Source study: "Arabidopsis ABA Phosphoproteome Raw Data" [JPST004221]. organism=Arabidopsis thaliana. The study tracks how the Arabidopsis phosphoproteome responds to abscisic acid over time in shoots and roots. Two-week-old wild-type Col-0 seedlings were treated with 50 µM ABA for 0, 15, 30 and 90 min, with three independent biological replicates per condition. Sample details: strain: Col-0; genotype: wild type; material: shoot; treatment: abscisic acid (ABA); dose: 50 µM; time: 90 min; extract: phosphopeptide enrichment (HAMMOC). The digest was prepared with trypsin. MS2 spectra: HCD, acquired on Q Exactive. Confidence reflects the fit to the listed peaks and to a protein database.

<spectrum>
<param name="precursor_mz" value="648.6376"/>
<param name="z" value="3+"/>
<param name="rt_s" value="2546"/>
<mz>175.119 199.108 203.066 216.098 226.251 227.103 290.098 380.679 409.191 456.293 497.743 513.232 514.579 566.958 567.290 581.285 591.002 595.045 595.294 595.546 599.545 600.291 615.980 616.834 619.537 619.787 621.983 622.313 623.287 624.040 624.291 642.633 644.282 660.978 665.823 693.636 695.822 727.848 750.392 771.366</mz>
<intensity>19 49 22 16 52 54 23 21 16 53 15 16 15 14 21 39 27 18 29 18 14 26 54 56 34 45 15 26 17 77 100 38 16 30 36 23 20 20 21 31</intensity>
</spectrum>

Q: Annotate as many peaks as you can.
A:
ion	m/z
y1 +R	175.119
y4 +PLA	456.293
y5 +S[Phospho]	623.287
y6²⁺ +H	380.679
y7²⁺ +G	409.191
y11²⁺	595.294
y13²⁺ +HQ	727.848
y14²⁺ +S	771.366
y16³⁺ +SL	581.285
b2 +SD	203.066
b3 +S	290.098
b14-H3PO4²⁺	695.822
parent-H3PO4³⁺	615.980
parent-H2O³⁺	642.633

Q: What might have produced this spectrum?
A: SDSLSHQTSLAGHS[Phospho]PLAR
ID confidence: highly likely
Other contenders: none in contention